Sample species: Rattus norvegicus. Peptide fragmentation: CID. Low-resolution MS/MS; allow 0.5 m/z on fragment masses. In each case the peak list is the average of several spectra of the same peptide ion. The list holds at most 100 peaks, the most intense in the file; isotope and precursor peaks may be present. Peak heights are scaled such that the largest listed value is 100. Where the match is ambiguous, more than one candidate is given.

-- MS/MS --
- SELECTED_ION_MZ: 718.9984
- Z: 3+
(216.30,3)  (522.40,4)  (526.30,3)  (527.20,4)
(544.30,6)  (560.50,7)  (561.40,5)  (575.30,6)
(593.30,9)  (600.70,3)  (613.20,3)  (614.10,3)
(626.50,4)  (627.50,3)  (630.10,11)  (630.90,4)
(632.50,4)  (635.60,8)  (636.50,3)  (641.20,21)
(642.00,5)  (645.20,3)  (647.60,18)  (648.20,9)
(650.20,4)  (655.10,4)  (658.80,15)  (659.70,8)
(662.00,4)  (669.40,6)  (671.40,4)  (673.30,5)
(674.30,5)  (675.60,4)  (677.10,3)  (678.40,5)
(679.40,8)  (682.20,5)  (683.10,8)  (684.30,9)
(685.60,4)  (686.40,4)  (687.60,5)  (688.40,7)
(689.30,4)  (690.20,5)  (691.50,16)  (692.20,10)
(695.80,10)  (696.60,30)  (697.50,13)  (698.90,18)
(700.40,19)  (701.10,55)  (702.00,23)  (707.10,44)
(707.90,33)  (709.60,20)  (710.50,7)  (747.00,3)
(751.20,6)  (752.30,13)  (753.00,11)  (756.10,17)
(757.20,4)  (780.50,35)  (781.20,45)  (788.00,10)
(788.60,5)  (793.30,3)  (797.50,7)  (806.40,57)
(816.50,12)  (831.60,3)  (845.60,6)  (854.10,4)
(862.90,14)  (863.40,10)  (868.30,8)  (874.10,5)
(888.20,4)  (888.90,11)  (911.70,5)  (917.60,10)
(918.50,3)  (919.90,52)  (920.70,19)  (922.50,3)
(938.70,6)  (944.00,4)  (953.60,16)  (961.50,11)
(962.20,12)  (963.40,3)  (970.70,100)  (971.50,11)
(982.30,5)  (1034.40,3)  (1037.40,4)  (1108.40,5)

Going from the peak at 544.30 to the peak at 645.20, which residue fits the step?
The gap comes to 100.90. The residue that fits is threonine (T), residue mass 101.05.

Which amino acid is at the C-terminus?
R (arginine).

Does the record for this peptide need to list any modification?
Yes, modified as follows: oxidation on M17.

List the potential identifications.
#1 SQTNLTNCPFHDQPHLM(ox)R [0.99]

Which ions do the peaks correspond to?
mz,ion
970.70,y16²⁺
806.40,y13²⁺
919.90,y15²⁺
647.60,y10²⁺ or y16³⁺
698.90,y11²⁺
756.10,y12²⁺
862.90,y14²⁺
961.50,y16-H2O²⁺
917.60,b16²⁺
544.30,b5
669.40,y5
526.30,b5-H2O
645.20,b6

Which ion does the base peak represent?
m/z 970.70, ion y16²⁺, the last 16 residues (TNLTNCPFHDQPHLMR), charge 2+.

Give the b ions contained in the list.
b5, b6 and b16.

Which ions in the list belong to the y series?
y5, y11, y12, y13, y14, y15 and y16.

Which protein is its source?
Cystatin-C (Cst3, P14841), residues 96 to 113.